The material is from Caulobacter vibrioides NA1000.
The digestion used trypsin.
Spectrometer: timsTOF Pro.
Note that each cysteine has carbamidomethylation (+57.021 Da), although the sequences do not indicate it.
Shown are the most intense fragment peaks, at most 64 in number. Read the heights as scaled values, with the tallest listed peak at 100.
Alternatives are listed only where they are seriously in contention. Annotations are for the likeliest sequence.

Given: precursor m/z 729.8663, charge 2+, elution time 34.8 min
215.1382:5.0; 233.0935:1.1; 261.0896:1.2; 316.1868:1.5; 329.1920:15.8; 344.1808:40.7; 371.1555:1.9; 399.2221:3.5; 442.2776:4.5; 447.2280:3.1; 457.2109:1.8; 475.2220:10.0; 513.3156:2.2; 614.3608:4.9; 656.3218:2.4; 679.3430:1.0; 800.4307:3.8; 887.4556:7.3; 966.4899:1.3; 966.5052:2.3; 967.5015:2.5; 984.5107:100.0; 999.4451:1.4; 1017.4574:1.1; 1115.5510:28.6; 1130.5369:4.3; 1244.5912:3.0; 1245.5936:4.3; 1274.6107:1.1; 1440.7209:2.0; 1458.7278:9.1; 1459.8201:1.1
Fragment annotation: y(3)+ +PGR (329.1920), y(4)+ +L (442.2776), y(5)+ +A (513.3156), y(6)+ +T (614.3608), y(8)+ +AD (800.4307), y(9)+ +S (887.4556), y(10)+ +P (984.5107), y(11)+ +M (1115.5510), y(12)+ +E (1244.5912), y(13)++ +L (679.3430), b(2)+ +TL (215.1382), b(3)+ +E (344.1808), b(4)+ +M (475.2220), b(10)+ (1017.4574), b(11)+ +L (1130.5369), y(10)-H2O+ (966.5052), b(4)-H2O+ (457.2109), b(10)-H2O+ (999.4451), a(3)+ (316.1868), a(4)+ (447.2280), parent+ (1458.7278), internal-EM-CO (233.0935), internal-EM (261.0896), internal-PSAD (371.1555), y(10)-H2O+ isotope (967.5015), y(12)+ isotope (1245.5936)
Peptide call: TLEMPSADTALPGR - 0.99
Mods: none
Molecular formula: C61H103N17O22S
Precursor error: -0.3 ppm
Share of listed intensity explained: 96%
Bond coverage: 10 of 13
Protein: Peptide methionine sulfoxide reductase MsrA 1 (msrA1, Q9A9I6)
Location: 7-20
Precursor neutral mass: 1457.718 Da